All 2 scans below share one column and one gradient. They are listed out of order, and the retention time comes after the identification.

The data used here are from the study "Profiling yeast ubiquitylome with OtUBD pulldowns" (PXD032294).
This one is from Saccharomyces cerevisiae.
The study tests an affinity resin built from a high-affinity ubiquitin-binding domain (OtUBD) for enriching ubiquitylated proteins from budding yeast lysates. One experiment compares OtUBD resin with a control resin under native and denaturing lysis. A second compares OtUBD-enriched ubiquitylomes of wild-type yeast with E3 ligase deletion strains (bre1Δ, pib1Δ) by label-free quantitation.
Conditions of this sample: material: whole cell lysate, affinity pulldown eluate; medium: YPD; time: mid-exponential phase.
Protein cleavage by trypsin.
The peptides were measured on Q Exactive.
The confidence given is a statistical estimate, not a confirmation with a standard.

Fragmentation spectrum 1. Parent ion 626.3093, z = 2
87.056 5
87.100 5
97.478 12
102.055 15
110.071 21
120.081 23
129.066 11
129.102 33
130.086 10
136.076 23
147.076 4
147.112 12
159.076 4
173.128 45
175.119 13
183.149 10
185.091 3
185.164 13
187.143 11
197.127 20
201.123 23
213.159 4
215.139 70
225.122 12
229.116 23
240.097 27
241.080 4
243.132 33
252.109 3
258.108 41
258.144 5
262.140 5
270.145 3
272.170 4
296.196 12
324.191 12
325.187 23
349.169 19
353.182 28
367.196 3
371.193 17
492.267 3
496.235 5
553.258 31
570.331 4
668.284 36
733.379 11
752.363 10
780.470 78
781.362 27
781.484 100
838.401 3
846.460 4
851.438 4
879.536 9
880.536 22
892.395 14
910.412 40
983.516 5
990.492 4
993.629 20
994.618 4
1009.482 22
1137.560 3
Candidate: ELVELN(+0.98)GFSDK (very high, 99%)
Fragment annotation:
y(1): 147.11
y(2): 262.14
y(3): 349.17
y(4): 496.24
y(5): 553.26
y(6): 668.28
y(7): 781.36
y(8): 910.41
y(9): 1009.48
b(2): 243.13
b(9): 990.49
y(1)-H2O: 129.10
y(1)-NH3: 130.09
y(8)-H2O: 892.40
b(2)-H2O: 225.12
b(3)-H2O: 324.19
a(1): 102.06
a(2): 215.14
imm F: 120.08
Elution time: 107.2 minutes

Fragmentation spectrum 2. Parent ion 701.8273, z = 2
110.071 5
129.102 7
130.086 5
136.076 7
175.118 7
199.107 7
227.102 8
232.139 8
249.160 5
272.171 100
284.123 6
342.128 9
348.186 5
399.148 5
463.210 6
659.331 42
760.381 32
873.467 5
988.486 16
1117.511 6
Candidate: MGPEDITPVN(+0.98)SNK (high, 85%); else MGPEDITPVNSN(+0.98)K (very low, 10%)
Fragment annotation (best match):
y(3): 348.19
y(4): 463.21
y(6): 659.33
y(7): 760.38
y(8): 873.47
y(9): 988.49
y(1)-H2O: 129.10
y(1)-NH3: 130.09
int GPE: 284.12
int PED: 342.13
int GPED: 399.15
Elution time: 69.2 minutes